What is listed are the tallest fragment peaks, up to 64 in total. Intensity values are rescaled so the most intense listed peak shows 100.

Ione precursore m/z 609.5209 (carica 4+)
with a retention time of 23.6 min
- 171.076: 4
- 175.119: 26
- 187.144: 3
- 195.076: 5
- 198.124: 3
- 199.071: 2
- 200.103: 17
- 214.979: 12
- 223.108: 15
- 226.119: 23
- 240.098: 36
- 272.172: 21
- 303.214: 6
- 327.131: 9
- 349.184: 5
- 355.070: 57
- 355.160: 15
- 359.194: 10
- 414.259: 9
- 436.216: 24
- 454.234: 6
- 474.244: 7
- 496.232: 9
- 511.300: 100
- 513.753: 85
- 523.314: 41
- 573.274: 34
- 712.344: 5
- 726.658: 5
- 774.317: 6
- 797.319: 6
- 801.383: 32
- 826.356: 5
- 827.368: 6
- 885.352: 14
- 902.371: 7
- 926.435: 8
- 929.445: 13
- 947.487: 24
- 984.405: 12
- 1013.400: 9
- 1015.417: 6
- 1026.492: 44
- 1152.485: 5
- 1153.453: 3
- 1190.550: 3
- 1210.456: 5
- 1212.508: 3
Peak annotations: y1 +R at 175.119; y3 +SS at 349.184; y4 +S at 436.216; y5 +H at 573.274; y7 +EV at 801.383; y8 +Q at 929.445; y9 +P at 1026.492; y9²⁺ at 513.753; y19³⁺ at 726.658; b2-H2O at 240.098; b3-H2O at 327.131; b8-H2O at 885.352; b9-H2O at 1013.400; internal PQ-CO at 198.124; internal PQ at 226.119; internal PQE at 355.160
Top candidate: EQSSYHGNQQSYPQEVHSSSR, probable
Mods: none
Calculated mass: 2434.0534 Da
Intensity explained: 47%
Bonds covered: 8 of 20
From protein: Transcription factor 20 (Tcf20, Q9EPQ8)
Location: 6-26
Species: Mus musculus
Neutral mass: 2434.054 Da

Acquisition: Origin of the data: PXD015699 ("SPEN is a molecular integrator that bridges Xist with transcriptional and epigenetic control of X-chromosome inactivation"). The sample is from Mus musculus. Nuclear extracts from 50 million cells, sonication and Benzonase digestion, overnight GFP-trap magnetic agarose immunoprecipitation, five washes. The proteins underwent trypsin digestion. Setup: Q Exactive HF-X, HCD.